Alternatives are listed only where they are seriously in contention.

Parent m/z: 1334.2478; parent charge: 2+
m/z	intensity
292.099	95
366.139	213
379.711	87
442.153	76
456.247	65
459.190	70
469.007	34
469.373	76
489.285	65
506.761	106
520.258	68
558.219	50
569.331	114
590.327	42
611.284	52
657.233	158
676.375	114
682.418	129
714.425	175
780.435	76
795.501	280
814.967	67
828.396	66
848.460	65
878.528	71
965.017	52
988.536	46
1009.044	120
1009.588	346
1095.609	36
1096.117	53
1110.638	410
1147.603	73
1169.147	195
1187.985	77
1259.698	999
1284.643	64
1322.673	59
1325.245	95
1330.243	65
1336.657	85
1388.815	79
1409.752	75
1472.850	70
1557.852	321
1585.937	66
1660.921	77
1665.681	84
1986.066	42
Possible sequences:
1) VQDLLLLDVTPLSLGLETAGGVMTVL [0.90]
Elemental formula: C120H207N27O38S; Theoretical neutral mass: 2666.4816 Da; Mass error: -0.2 ppm; Bonds covered: 9 of 25; Observed mass: 2666.481 Da; Stretches of unproven order: V1-L4, D8-V9, P11-L14, G15-E17, T18-A19, G20-L26
Interpreted peaks:
- 456.247: b4
- 569.331: b5
- 676.375: y7
- 682.418: b6
- 795.501: b7
- 848.460: y9
- 1009.588: b9
- 1110.638: b10
- 1147.603: y12
- 1325.245: precursor-H2O²⁺
- 1557.852: y16
- 1986.066: y20

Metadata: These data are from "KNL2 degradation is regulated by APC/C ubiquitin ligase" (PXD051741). Species of origin: Arabidopsis thaliana. Digestion protease: trypsin. MS instrument: maXis.